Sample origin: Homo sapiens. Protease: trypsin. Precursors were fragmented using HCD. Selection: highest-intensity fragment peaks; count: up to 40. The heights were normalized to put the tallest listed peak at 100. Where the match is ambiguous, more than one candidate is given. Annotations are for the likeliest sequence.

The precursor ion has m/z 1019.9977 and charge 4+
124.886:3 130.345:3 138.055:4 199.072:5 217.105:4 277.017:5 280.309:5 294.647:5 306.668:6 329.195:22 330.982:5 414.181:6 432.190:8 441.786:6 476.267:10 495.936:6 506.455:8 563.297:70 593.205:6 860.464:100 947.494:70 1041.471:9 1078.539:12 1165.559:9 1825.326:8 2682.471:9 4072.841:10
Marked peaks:
| m/z | ion |
|---|---|
| 329.195 | y3 +GPR |
| 476.267 | y4 +F |
| 563.297 | y5 +S |
| 860.464 | y8 +PTV |
| 947.494 | y9 +S |
| 1078.539 | y10 +M |
| 1165.559 | y11 +S |
| 432.190 | b5-18 |
Plausible peptides:
1) SFGSAMMDVLPASAPHQPVQVLSGLSESSSMSPTVSFGPR selected as M+1 - 60%
2) anything else - 40%